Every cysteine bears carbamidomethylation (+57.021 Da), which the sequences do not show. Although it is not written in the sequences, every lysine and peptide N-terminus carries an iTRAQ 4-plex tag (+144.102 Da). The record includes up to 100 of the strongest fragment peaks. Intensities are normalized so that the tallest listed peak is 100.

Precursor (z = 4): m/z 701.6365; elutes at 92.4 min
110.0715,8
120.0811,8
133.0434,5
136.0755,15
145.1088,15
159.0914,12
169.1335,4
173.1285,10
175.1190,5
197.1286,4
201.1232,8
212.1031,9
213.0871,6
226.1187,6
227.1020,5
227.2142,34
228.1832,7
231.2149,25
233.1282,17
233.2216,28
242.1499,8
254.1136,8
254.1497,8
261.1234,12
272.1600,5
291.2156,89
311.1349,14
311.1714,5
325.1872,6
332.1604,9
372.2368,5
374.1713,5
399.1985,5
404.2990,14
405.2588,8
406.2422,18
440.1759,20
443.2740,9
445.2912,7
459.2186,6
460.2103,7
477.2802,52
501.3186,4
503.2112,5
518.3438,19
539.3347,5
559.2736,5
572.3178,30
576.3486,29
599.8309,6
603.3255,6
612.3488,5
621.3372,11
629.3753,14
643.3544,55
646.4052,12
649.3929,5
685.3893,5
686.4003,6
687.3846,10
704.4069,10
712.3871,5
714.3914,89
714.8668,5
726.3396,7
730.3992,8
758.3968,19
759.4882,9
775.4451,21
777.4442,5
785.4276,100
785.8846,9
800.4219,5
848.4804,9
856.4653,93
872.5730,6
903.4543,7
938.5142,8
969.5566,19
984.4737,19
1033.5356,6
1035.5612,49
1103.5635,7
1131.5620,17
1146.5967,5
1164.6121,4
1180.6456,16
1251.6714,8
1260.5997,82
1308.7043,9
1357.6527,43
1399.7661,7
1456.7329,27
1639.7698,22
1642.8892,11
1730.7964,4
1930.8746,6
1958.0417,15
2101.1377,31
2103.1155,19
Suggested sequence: LNAEAAAALQTAGITVEPYAQVADK (high, 90%)
Modified residues: only the fixed ones; Chemical formula: C118[13C]6H203N31[15N]2O40; Share of listed intensity explained: 52%; Cleavages seen: 17 of 24; Neutral mass: 2802.517 Da; Stretches of unproven order: L1-N2, Q10-V16
Labelled peaks: {"imm. Y": 136.0755, "tag ion": 145.1088, "int(TV-CO)": 173.1285, "int(TV)": 201.1232, "int(EP)": 227.1020, "int(PY-CO)": 233.1282, "int(LQ)": 242.1499, "int(GIT-H2O)": 254.1497, "int(PY)": 261.1234, "int(GIT)": 272.1600, "y1": 291.2156, "int(PYA)": 332.1604, "b2": 372.2368, "y2": 406.2422, "b3": 443.2740, "y3": 477.2802, "b4": 572.3178, "y4": 576.3486, "b5": 643.3544, "y5-H2O": 686.4003, "y5-NH3": 687.3846, "y5": 704.4069, "b6": 714.3914, "y12-H2O^2": 730.3992, "y6": 775.4451, "b7": 785.4276, "b8": 856.4653, "y7": 938.5142, "b9": 969.5566, "y8": 1035.5612, "y9-H2O": 1146.5967, "y9": 1164.6121, "b11-H2O": 1180.6456, "b13-H2O": 1308.7043}

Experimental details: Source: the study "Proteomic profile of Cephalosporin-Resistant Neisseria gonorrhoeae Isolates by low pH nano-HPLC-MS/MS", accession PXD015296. The sample originates from Neisseria gonorrhoeae. Cells grown 20 h on GC agar, lysed in urea/SDS with sonication, reduced, alkylated, acetone-precipitated, trypsin-digested, iTRAQ 4plex labelled and pooled; high-pH RP fractionation into 12 fractions; nano-LC C18 on Q Exactive. Sample conditions: material: cells; medium: GC agar; time: 20 h growth; extract: whole-cell lysate, tryptic peptides; itraq channels: reference strain ATCC 49226 (114) and three cephalosporin-resistant clinical isolates (115, 116, 117). Digest: trypsin. Mass spectrometer: Q Exactive.